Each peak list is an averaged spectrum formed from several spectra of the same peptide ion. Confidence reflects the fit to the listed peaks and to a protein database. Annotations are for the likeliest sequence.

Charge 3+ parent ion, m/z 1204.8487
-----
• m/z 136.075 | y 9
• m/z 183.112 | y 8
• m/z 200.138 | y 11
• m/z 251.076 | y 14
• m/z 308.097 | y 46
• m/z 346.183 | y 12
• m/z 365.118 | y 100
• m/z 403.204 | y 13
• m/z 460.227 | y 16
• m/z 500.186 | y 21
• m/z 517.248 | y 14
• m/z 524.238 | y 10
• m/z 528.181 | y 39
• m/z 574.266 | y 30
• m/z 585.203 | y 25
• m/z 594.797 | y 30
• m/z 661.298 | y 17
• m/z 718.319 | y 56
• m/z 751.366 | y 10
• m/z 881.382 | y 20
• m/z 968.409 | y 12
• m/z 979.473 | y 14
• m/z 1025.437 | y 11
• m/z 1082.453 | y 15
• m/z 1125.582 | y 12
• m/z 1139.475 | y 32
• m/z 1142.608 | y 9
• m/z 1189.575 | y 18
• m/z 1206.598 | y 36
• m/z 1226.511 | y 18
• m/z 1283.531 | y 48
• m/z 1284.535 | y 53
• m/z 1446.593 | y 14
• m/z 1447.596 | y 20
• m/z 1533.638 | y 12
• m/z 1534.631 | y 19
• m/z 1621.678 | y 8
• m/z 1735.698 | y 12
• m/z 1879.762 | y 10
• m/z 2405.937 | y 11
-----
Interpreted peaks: y4 = 346.183, y5 +G = 403.204, y6 +G = 460.227, y7 +G = 517.248, y8 +G = 574.266, y9 +S = 661.298, y10 +G = 718.319, y11 +Y = 881.382, y12 +S = 968.409, y13 +G = 1025.437, y14 +G = 1082.453, y15 +G = 1139.475, y16 +S = 1226.511, y17 +G = 1283.531, y18 +Y = 1446.593, y19 +S = 1533.638, imm(Y) = 136.075, y17 isotope = 1284.535, y18 isotope = 1447.596, y19 isotope = 1534.631
Proposed sequence: STSHTTISGGGSRGGGGGGYGSGGSSYGSGGGSYGSGGGGGGGR
Assignment confidence: 0.90
Calculated monoisotopic mass: 3611.5242 Da
Bond coverage: 16 of 43
Species: Homo sapiens

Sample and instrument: The biological material was derived from Homo sapiens. The method of fragmentation was HCD.